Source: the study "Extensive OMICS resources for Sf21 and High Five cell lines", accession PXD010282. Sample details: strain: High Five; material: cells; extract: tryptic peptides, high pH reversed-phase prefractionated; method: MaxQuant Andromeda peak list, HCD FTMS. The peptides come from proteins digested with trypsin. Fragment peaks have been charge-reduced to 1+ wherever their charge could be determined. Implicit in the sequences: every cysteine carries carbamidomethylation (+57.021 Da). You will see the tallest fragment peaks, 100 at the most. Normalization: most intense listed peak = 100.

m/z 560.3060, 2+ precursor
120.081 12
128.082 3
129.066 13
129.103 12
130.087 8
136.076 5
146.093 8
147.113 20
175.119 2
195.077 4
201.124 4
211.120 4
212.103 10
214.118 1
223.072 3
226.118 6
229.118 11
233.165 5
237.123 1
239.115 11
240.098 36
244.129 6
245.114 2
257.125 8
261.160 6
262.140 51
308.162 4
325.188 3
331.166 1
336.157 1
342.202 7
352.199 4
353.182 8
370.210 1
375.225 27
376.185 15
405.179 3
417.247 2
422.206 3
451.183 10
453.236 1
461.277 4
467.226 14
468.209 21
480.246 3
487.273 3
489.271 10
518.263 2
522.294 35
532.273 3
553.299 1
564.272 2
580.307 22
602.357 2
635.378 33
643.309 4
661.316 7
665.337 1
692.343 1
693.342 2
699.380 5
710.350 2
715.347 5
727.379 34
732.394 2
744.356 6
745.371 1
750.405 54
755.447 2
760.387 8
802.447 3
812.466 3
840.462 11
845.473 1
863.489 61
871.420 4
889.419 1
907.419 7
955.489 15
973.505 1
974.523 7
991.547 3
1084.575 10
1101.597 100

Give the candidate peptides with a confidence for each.
QQLDLFIDK
Reliability: 0.99
Other contenders: none found

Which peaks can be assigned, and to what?
  120.08 immonium F
  129.10 y1-H2O
  130.09 y1-NH3
  147.11 y1
  201.12 int(LD-CO)
  229.12 int(LD)
  233.17 int(LF-CO)
  239.12 b2-H2O
  240.10 b2-NH3
  244.13 y2-H2O
  245.11 y2-NH3
  257.13 b2
  261.16 int(LF)
  262.14 y2
  342.20 int(LDL)
  352.20 b3-H2O
  353.18 b3-NH3
  370.21 b3
  375.23 y3
  376.19 int(DLF)
  467.23 b4-H2O
  468.21 b4-NH3
  487.27 y8-H2O²⁺
  489.27 int(LDLF)
  522.29 y4
  580.31 b5-H2O
  635.38 y5
  727.38 b6-H2O
  732.39 y6-H2O
  750.41 y6
  840.46 b7-H2O
  845.47 y7-H2O
  863.49 y7
  955.49 b8-H2O
  973.51 b8
  974.52 y8-NH3
  991.55 y8

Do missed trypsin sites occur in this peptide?
The peptide contains none.